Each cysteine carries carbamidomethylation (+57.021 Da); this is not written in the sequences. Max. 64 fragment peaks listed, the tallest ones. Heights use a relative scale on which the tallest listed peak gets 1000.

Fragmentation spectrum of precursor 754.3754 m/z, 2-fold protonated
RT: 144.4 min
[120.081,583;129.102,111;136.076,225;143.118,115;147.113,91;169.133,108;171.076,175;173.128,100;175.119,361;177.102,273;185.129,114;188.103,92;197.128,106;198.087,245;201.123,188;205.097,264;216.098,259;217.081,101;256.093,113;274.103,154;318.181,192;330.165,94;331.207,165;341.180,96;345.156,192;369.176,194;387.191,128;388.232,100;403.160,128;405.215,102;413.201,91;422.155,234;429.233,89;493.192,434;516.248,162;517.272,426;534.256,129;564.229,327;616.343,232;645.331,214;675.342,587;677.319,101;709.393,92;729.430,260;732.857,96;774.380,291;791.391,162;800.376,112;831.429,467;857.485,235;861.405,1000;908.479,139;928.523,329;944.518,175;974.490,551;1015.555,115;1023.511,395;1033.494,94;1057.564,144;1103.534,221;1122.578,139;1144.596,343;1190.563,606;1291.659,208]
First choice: GFISEISEQGEGVR (confidence 99%)
Modifications: none; Calculated mass: 1506.7314 Da; Precursor error: +3.2 ppm; Intensity explained: 39%; Backbone bonds with an ion: 10 of 13; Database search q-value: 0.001; Neutral mass: 1506.736 Da; Cleavage: one end was not made by the enzyme
Ion assignments:
[120.081,583 (imm. F);129.102,111 (?);136.076,225 (?);143.118,115 (?);147.113,91 (?);169.133,108 (?);171.076,175 (?);173.128,100 (?);175.119,361 (y1);177.102,273 (a2);185.129,114 (?);188.103,92 (?);197.128,106 (?);198.087,245 (?);201.123,188 (?);205.097,264 (b2);216.098,259 (?);217.081,101 (?);256.093,113 (?);274.103,154 (?);318.181,192 (b3);330.165,94 (int. ISE);331.207,165 (y3);341.180,96 (?);345.156,192 (?);369.176,194 (?);387.191,128 (?);388.232,100 (?);403.160,128 (?);405.215,102 (b4);413.201,91 (?);422.155,234 (?);429.233,89 (?);493.192,434 (?);516.248,162 (b5-H2O);517.272,426 (y5);534.256,129 (b5);564.229,327 (?);616.343,232 (?);645.331,214 (y6);675.342,587 (?);677.319,101 (?);709.393,92 (?);729.430,260 (?);732.857,96 (?);774.380,291 (y7);791.391,162 (?);800.376,112 (?);831.429,467 (?);857.485,235 (?);861.405,1000 (y8);908.479,139 (?);928.523,329 (?);944.518,175 (?);974.490,551 (y9);1015.555,115 (?);1023.511,395 (?);1033.494,94 (?);1057.564,144 (?);1103.534,221 (y10);1122.578,139 (?);1144.596,343 (?);1190.563,606 (y11);1291.659,208 (?)]

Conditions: Conditions of this sample: organism: Synechococcus; treatment: cyanophage infection. The proteins underwent trypsin digestion. The peptide ions were fragmented by HCD; the mass spectrometer was Q Exactive.